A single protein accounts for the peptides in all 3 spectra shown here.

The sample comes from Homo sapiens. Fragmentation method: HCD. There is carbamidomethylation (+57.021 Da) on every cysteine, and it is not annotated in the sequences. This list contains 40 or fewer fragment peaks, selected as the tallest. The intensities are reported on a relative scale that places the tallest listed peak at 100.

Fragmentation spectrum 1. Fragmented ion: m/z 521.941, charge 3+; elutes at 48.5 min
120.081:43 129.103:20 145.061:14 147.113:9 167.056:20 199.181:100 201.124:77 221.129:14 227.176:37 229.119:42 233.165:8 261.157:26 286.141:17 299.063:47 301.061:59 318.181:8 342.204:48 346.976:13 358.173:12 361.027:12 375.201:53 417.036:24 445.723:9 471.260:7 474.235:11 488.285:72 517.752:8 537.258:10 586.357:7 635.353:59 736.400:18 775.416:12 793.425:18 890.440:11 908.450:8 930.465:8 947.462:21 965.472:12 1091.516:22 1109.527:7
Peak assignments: 147.11: y1 +K | 261.16: y2 +N | 375.20: y3 +N | 488.29: y4 +L | 635.35: y5 +F | 318.18: y5++ | 736.40: y6 +T | 793.43: y7 +G | 908.45: y8 +N(deam) | 965.47: y9 +G | 1109.53: y11 +GS | 227.18: b2 +II | 342.20: b3 +D | 129.10: y1-H2O | 358.17: y3-NH3 | 471.26: y4-NH3 | 775.42: y7-H2O | 890.44: y8-H2O | 445.72: y8-H2O++ | 947.46: y9-H2O | 474.24: y9-H2O++ | 517.75: y10-H2O++ | 1091.52: y11-H2O | 199.18: a2 | 145.06: int. GS | 201.12: int. ID-CO | 229.12: int. ID | 286.14: int. DLG | 120.08: F immonium
Rank 1: IIDLGSGN(deam)GTFLNNK
Confidence in the match: very strong, 99%

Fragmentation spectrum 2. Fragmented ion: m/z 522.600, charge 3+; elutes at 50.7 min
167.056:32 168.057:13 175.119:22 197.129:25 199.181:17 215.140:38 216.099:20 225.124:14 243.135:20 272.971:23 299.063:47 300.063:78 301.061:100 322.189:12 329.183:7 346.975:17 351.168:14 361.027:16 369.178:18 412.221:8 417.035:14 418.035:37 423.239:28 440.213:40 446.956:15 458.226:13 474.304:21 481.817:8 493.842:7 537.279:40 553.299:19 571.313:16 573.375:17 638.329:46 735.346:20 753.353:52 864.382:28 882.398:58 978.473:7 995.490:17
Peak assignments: 175.12: y1 +R | 322.19: y2 +F | 423.24: y3 +T | 537.28: y4 +N | 638.33: y5 +T | 753.35: y6 +D | 882.40: y7 +E | 995.49: y8 +L | 243.14: b2 +EL | 458.23: b5 +SGA | 571.31: b6 +L | 735.35: y6-H2O | 864.38: y7-H2O | 225.12: b2-H2O | 369.18: b4-H2O | 440.21: b5-H2O | 553.30: b6-H2O | 215.14: a2 | 216.10: int. TN | 329.18: int. LSGA
Rank 1: ELSGALLEDTNTFR
Confidence in the match: very strong, 99%

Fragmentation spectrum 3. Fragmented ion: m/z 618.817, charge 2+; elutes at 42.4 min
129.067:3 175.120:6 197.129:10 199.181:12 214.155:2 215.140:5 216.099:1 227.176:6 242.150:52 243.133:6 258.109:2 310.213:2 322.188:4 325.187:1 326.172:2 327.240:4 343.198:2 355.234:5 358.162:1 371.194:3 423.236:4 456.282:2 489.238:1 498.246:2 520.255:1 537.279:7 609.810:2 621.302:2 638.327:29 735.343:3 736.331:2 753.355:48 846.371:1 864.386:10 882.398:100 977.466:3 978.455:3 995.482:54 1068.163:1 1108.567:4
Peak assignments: 175.12: y1 +R | 322.19: y2 +F | 423.24: y3 +T | 537.28: y4 +N | 638.33: y5 +T | 753.36: y6 +D | 882.40: y7 +E | 995.48: y8 +L | 498.25: y8++ | 1108.57: y9 +L | 129.07: b2 +GA | 242.15: b3 +L | 355.23: b4 +L | 520.26: y4-NH3 | 621.30: y5-NH3 | 735.34: y6-H2O | 736.33: y6-NH3 | 864.39: y7-H2O | 977.47: y8-H2O | 978.46: y8-NH3 | 489.24: y8-H2O++ | 214.16: a3 | 327.24: a4 | 609.81: p-H2O++ | 199.18: int. LL-CO | 215.14: int. LE-CO | 216.10: int. TN | 227.18: int. LL | 243.13: int. LE | 358.16: int. LED
Rank 1: GALLEDTNTFR
Confidence in the match: very strong, 99%

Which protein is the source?
Smad nuclear-interacting protein 1 (SNIP1, Q8TAD8).

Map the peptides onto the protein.
ELSGALLEDTNTFR (227-240), GALLEDTNTFR (230-240), IIDLGSGNGTFLNNK (328-342).

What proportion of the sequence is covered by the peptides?
Coverage: 29 of 396 residues, 7%.